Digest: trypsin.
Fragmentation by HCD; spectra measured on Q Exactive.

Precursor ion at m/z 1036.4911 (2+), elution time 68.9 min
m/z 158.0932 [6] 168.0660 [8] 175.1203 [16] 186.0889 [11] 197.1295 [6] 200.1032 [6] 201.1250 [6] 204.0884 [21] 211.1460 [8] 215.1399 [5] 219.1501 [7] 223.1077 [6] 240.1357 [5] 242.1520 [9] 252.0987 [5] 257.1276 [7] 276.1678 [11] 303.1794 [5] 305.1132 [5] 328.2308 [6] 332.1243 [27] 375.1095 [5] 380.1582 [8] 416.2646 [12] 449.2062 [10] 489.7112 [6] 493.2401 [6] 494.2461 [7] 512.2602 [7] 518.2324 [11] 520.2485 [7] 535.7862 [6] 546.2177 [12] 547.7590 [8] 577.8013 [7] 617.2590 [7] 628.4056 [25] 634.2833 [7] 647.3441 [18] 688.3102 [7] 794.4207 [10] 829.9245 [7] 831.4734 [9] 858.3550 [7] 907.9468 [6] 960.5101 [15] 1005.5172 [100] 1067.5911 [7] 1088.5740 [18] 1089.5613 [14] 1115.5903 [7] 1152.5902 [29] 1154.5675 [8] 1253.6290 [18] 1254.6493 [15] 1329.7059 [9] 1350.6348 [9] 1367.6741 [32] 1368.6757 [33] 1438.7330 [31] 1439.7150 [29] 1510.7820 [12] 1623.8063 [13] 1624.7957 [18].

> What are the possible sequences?
DSFVNAANTFPNFANSVTR (99%)

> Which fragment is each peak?
* 158.09 = y(1)-NH3
* 175.12 = y(1)
* 186.09 = NA internal
* 201.13 = VT internal
* 257.13 = NAA internal
* 276.17 = y(2)
* 332.12 = b(3)-H2O
* 449.21 = b(4)
* 546.22 = b(5)-NH3
* 617.26 = b(6)-NH3
* 634.28 = b(6)
* 647.34 = y(6)
* 688.31 = b(7)-NH3
* 794.42 = y(7)
* 1005.52 = y(9)
* 1152.59 = y(10)
* 1253.63 = y(11)
* 1350.63 = y(12)-NH3
* 1367.67 = y(12)
* 1368.68 = y(12) isotope
* 1438.73 = y(13)
* 1623.81 = y(15)
* 1624.80 = y(15) isotope

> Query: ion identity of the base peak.
Peak m/z 1005.5172 -> y(9): the last 9 residues (PNFANSVTR), charge 1+.

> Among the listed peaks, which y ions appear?
y1, y2, y6, y7, y9, y10, y11, y12, y13 and y15.

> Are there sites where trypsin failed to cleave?
Count: 0.

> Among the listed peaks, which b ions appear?
b4 and b6.